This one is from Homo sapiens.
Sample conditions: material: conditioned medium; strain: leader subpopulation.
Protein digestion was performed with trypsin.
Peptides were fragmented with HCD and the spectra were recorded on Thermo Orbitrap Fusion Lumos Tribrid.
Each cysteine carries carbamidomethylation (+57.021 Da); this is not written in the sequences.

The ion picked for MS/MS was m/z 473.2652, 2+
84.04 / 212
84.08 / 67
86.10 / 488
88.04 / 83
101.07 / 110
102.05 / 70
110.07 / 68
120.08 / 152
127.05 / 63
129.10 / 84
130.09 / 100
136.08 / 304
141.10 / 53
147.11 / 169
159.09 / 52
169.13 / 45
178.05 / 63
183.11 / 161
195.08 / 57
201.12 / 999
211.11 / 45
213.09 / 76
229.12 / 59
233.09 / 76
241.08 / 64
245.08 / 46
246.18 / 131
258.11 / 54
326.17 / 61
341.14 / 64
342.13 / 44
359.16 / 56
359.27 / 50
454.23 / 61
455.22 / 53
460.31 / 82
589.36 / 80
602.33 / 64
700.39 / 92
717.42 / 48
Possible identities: {"DLQETLVK": "99%"}
Organism: Homo sapiens
Neutral mass: 944.516 Da
Stretches of unproven order: D1-L2
Labelled peaks: 84.04 [Imm-E-H2O]; 84.08 [Imm-K-NH3]; 86.10 [Imm-L/I]; 88.04 [a1]; 101.07 [Imm-Q]; 102.05 [Imm-E]; 129.10 [y1-H2O]; 130.09 [y1-NH3]; 147.11 [y1]; 201.12 [a2]; 211.11 [b2-H2O]; 229.12 [b2]; 246.18 [y2]; 258.11 [int QE]; 341.14 [int QET-H2O]; 359.16 [int QET]; 359.27 [y3]; 460.31 [y4]; 589.36 [y5]; 700.39 [y6-NH3]; 717.42 [y6]